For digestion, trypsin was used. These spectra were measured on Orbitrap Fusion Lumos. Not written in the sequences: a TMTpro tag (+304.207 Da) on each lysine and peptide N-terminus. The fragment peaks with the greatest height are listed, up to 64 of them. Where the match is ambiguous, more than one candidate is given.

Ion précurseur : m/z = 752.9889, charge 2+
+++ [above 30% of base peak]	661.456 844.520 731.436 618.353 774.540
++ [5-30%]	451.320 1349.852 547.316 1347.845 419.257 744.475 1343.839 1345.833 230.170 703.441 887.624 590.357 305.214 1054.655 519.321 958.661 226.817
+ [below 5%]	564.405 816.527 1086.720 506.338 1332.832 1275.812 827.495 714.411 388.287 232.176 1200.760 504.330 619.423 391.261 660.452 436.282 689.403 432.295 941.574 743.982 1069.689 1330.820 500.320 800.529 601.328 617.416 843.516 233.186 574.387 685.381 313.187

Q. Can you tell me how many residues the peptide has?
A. It contains 8 residues.

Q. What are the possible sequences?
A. NQAILPLK 99%

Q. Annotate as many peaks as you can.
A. intact tag (305.214); int. QAI (313.187); a1 (391.261); b1 (419.257); y1 (451.320); a2 (519.321); b2 (547.316); y2 (564.405); a3 (590.357); b3-17 (601.328); b3 (618.353); y3 (661.456); a4 (703.441); b4-17 (714.411); b4 (731.436); precursor-18^2 (743.982); precursor-17^2 (744.475); y4 (774.540); a5 (816.527); b5-17 (827.495); b5 (844.520); y5 (887.624); b6 (941.574); y6 (958.661); b7 (1054.655); y7-17 (1069.689); y7 (1086.720)